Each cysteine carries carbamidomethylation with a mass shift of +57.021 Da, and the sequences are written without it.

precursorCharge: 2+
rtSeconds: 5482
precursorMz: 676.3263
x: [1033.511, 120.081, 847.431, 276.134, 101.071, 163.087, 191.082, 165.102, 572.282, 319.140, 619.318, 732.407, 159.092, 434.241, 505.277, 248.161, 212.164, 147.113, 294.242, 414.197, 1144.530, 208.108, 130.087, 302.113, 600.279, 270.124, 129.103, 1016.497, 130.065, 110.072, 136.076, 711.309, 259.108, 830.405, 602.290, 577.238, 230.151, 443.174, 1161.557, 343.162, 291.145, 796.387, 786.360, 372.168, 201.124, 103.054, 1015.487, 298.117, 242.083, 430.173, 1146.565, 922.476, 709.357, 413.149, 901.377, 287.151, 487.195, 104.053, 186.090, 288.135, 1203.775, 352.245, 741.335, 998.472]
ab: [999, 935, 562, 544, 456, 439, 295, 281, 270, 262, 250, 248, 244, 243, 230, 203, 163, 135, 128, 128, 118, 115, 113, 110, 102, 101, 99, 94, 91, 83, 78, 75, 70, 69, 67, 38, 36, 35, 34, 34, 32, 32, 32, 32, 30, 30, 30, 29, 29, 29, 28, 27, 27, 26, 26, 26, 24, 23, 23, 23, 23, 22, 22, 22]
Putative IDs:
#1 (carb)-FQWDLNAWTK (high)
PTMs: carbamylation on the N-terminus
Chemical formula: C64H86N16O17
Share of listed intensity explained: 72%
From protein: Transcription intermediary factor 1-beta (TRIM28, Q13263)
Location: 391-400
Species: Homo sapiens
Precursor neutral mass: 1350.638 Da
Order not shown by the fragments: none
Interpreted peaks: 101.071 -> imm Q | 120.081 -> imm F | 129.103 -> y1-H2O | 130.087 -> y1-NH3 | 147.113 -> y1 | 159.092 -> imm W | 163.087 -> a1 | 191.082 -> b1 | 230.151 -> y2-H2O | 248.161 -> y2 | 270.124 -> int(WT-H2O) | 288.135 -> int(WT) | 291.145 -> a2 | 302.113 -> b2-NH3 | 319.140 -> b2 | 343.162 -> int(DLN) | 372.168 -> int(NAW) | 414.197 -> int(DLNA) | 430.173 -> int(QWD) | 434.241 -> y3 | 505.277 -> y4 | 572.282 -> y9-H2O²⁺ | 602.290 -> y5-NH3 | 619.318 -> y5 | 732.407 -> y6 | 830.405 -> y7-NH3 | 847.431 -> y7 | 901.377 -> b7-NH3 | 1033.511 -> y8

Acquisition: Sample species: Homo sapiens. Sample conditions: strain: U2OS; treatment: untreated; time: 0 h; extract: His10-SUMO-2 conjugate purification (denaturing). The peptides result from digestion with trypsin. Fragmentation by HCD.